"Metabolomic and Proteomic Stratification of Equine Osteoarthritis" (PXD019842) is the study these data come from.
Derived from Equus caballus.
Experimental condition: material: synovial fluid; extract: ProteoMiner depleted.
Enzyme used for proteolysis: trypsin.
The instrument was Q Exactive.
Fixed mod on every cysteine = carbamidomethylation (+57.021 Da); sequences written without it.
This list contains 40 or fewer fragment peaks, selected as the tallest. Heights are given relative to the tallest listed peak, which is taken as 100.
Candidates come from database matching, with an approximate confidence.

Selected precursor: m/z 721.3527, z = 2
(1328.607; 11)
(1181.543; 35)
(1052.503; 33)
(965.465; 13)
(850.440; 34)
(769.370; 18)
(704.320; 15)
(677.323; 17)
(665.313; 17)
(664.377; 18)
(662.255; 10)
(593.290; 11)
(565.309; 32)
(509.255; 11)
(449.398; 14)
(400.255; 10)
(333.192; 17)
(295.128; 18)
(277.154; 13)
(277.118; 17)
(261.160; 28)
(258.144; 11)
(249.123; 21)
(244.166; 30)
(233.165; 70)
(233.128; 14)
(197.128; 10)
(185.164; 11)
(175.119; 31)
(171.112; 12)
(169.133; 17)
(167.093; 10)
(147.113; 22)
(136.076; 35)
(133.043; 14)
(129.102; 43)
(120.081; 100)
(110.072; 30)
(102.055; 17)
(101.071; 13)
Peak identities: 102.06 (immonium E), 120.08 (immonium F), 136.08 (immonium Y), 171.11 (VA internal), 175.12 (y_1), 233.17 (a_2), 249.12 (FE-28 internal), 261.16 (b_2), 277.12 (FE internal), 565.31 (y_5), 664.38 (y_6), 850.44 (y_8), 965.47 (y_9), 1052.50 (y_10), 1181.54 (y_11), 1328.61 (y_12)
ID: IFESDGEVAGYVR [99%]
Elemental formula: C64H96N16O22; Theoretical neutral mass: 1440.6885 Da; Error: +1.6 ppm; Cleavages seen: 8 of 12; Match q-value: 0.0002; Observed mass: 1440.691 Da; Stretches of unproven order: G6-E7, A9-V12